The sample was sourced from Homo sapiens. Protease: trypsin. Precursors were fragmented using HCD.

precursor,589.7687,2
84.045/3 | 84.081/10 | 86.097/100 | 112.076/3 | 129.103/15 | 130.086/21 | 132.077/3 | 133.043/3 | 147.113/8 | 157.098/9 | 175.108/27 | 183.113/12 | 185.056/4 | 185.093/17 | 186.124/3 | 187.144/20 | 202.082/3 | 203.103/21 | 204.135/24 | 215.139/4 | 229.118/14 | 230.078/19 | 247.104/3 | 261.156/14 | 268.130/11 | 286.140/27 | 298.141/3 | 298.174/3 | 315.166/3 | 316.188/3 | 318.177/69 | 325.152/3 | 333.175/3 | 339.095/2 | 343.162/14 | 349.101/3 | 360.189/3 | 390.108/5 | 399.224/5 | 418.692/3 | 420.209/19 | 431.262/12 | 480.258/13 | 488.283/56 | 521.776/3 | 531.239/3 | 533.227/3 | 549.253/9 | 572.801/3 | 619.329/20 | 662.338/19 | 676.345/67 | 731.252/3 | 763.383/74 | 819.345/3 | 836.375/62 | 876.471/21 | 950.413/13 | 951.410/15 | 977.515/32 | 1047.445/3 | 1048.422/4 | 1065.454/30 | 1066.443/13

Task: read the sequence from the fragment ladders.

The neutral mass is 1177.523 Da for the 2+ precursor at m/z 589.7687.

y ladder from the C-terminus, baseline water + proton = 19.018:
y1 147.113: +128.095 = K
y2 204.135: +57.022 = G
y3 261.156: +57.021 = G
y4 318.177: +57.021 = G
y5 431.262: +113.085 = L/I
y6 488.283: +57.021 = G
y7 619.329: +131.046 = M
y8 676.345: +57.016 = G
y9 836.375: +160.030 = C(+57.02)
y10 950.413: +114.038 = N
y11 1065.454: +115.041 = tentatively D
Subtract the last y ion from the whole peptide (MH+): 113.08 = L/I

Here is the b series, read from the N-terminus and starting from a proton (1.007):
b2 229.118: +228.111 = a gap that fits D + L/I, or E + V, or M + P (order open)
b3 343.162: +114.044 = N

Reading, N- to C-terminus: L(115.041 Da)NC(+57.02)GMGLGGGK (unresolved stretches are given as masses). Any L could be I.

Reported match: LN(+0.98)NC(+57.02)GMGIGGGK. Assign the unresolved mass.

115.041 Da is N(+0.98), whose residues add up to 115.027.
Peptide mass: 1177.522 Da (calculated).

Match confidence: almost certain, 98%
Assigned peaks:
imm K-NH3	84.081
imm L/I	86.097
y1-H2O	129.103
y1-NH3	130.086
imm C(cam)	133.043
y1	147.113
y2-H2O	186.124
int(N(+0.98)N-CO)	202.082
y2	204.135
b2	229.118
int(N(+0.98)N)	230.078
y3	261.156
a3	315.166
y4	318.177
b3-H2O	325.152
b3	343.162
int(C(+57.02)GM)	349.101
int(N(+0.98)NC(+57.02))	390.108
y9^2	418.692
y5	431.262
y6	488.283
y11^2	533.227
y7	619.329
y8	676.345
b7-NH3	731.252
y9-NH3	819.345
y9	836.375
y10	950.413
y11-NH3	1048.422
y11	1065.454